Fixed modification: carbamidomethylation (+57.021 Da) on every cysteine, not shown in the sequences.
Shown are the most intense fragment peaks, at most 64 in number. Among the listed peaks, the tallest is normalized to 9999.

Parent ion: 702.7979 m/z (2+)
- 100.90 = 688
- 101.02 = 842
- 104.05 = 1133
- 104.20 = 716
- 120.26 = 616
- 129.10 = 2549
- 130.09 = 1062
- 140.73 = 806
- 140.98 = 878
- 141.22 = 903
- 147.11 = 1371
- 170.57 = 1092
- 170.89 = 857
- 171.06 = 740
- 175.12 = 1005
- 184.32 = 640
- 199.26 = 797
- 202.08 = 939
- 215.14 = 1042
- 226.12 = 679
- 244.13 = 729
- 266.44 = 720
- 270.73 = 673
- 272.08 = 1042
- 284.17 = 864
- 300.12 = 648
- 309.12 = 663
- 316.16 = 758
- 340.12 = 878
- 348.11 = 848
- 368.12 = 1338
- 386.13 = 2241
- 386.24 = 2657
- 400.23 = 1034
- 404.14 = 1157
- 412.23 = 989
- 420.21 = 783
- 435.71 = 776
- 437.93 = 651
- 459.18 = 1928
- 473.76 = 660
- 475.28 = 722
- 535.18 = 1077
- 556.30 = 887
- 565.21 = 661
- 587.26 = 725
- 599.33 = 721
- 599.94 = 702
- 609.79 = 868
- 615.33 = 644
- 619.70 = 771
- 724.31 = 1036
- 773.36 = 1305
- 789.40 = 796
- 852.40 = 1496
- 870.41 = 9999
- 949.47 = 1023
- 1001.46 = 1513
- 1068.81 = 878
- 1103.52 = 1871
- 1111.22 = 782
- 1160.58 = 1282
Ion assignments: y7 (870.41) | y1-H2O (129.10) | b5-H2O (386.13) | y8 (1001.46) | y7-H2O (852.40) | y1 (147.11) | y6 (773.36) | b5 (404.14) | M immonium (104.05) | b6 (535.18) | y1-NH3 (130.09) | internal-PTEMQH (724.31) | y3 (412.23) | b3 (202.08) | y2 (284.17) | y7(2+) (435.71)
Peptide: GGSSDMPTEMQHK (almost certain, 99%)
PTMs: none
Backbone bonds with an ion: 7 of 12
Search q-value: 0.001
Stretches of unproven order: G1-S3, S4-D5, T8-M10

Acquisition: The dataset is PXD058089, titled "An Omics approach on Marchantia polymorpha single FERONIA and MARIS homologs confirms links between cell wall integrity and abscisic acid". The sample was obtained from Marchantia polymorpha. The sample: run type: fraction series; material: thallus with rhizoids; pooled conditions: Tak-1, Tak-2, Mpfer-1, Mpmri-1; extract: strong cation exchange fractionation; fraction: SCX fraction 5. Proteolytic enzyme: trypsin. Acquisition details: instrument Q Exactive Plus, fragmentation HCD.